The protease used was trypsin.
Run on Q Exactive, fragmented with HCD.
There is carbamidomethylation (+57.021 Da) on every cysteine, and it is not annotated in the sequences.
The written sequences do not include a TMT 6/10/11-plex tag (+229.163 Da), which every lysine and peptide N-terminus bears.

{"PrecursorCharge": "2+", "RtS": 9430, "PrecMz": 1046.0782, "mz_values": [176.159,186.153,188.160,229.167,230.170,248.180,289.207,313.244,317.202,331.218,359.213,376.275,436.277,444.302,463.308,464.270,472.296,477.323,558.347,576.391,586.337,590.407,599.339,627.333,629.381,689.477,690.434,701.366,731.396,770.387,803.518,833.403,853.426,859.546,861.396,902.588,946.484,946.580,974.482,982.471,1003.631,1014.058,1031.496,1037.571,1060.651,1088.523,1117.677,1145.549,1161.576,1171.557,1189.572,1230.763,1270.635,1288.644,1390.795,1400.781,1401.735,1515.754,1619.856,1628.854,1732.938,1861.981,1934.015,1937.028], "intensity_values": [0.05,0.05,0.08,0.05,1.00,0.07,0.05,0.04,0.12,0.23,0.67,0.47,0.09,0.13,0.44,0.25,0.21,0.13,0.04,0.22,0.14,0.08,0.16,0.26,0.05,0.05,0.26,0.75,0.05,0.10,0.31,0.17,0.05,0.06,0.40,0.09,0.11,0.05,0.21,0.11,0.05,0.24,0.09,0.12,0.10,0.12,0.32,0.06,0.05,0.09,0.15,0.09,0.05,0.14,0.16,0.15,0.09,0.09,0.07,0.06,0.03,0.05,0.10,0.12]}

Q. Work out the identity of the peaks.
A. 230.17 = intact tag; 331.22 = a1; 359.21 = b1; 376.28 = y1; 444.30 = a2; 463.31 = y2; 472.30 = b2; 558.35 = a3; 576.39 = y3; 586.34 = b3; 690.43 = y4; 701.37 = b4; 803.52 = y5; 833.40 = a5; 861.40 = b5; 902.59 = y6; 946.48 = a6; 974.48 = b6; 1003.63 = y7; 1031.50 = b7; 1037.57 = precursor-NH3 2+; 1060.65 = y8; 1088.52 = b8; 1117.68 = y9; 1161.58 = a9; 1171.56 = b9-H2O; 1189.57 = b9; 1230.76 = y10; 1270.64 = b10-H2O; 1288.64 = b10; 1390.80 = y11; 1401.74 = b11; 1515.75 = b12; 1619.86 = y13; 1628.85 = b13; 1732.94 = y14

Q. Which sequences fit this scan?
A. EINDCIGGTVLNISK, 0.99
Probable co-eluting peptide: SFYPEEVSSM[+15.9949]VLTK (2+), giving 464.27 = b2; 477.32 = y2; 590.41 = y3; 627.33 = b3; 689.48 = y4; 853.43 = b5; 982.47 = b6